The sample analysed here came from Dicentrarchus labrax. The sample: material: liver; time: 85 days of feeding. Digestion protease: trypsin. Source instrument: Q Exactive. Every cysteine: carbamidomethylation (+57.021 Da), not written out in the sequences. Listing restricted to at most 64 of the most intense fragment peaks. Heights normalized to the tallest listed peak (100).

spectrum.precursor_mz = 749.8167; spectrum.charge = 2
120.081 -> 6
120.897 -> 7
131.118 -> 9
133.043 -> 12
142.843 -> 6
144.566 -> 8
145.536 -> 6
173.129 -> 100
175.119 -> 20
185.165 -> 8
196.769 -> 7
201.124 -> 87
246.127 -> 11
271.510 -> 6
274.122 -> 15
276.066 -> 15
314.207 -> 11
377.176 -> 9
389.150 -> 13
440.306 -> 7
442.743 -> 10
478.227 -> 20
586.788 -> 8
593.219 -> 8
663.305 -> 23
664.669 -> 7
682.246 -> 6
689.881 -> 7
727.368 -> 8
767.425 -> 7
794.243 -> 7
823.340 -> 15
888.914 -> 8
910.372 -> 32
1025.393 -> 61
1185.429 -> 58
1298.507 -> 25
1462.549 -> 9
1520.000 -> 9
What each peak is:
  175.119 y1
  377.176 y3
  478.227 y4
  663.305 y6
  823.340 y7
  910.372 y8
  1025.393 y9
  1185.429 y10
  593.219 y10²⁺
  1298.507 y11
  201.124 b2
  314.207 b3
  173.129 a2
  246.127 int. IC-CO
  274.122 int. IC
  276.066 int. CD
  389.150 int. ICD
  133.043 imm C(cam)
Proposed peptide: TVICDSCGQTSDR
Probability correct: 0.99
Formula: C56H95N19O25S2
Calculated monoisotopic mass: 1497.6188 Da
Source protein: Lamin A/C (LOC127367327, A0A8C4EMZ1)
Residues: 597-609
Observed mass: 1497.619 Da
Order taken from the database: T1-V2, G8-Q9, S11-D12